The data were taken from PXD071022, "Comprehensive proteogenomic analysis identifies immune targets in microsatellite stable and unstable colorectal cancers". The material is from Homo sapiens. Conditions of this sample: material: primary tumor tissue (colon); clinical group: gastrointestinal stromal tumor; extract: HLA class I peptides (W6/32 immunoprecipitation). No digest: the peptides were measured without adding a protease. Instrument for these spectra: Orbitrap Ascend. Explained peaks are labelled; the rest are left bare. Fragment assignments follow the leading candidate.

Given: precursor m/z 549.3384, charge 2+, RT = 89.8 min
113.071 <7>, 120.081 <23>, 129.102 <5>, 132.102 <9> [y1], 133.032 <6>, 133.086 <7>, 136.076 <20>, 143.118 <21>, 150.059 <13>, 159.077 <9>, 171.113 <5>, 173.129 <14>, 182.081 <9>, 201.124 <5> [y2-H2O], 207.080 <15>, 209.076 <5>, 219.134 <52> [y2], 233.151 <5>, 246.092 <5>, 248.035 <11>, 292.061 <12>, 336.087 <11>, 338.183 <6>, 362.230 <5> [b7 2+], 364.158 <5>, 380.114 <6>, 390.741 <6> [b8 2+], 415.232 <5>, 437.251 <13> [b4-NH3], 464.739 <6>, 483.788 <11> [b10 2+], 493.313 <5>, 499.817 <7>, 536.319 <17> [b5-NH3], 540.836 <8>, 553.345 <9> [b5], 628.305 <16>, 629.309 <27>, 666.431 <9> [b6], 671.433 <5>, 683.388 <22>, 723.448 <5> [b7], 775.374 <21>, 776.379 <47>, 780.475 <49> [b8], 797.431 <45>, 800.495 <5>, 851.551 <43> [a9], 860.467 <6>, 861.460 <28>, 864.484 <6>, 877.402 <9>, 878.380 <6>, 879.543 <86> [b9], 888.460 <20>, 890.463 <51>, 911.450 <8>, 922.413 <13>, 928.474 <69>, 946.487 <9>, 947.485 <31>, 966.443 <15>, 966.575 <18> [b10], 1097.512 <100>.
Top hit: RPISVIGGVSL
Chance of being right: 0.99
Next best: none in contention
Formula: C49H88N14O14
Calculated monoisotopic mass: 1096.6604 Da
Error: +1.6 ppm
Matched intensity: 29%
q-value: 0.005
From protein: Spermatogenesis-associated protein 13 (SPATA13, Q96N96)
Protein's organism: Homo sapiens
Order not fixed by the main ion series: R1-V5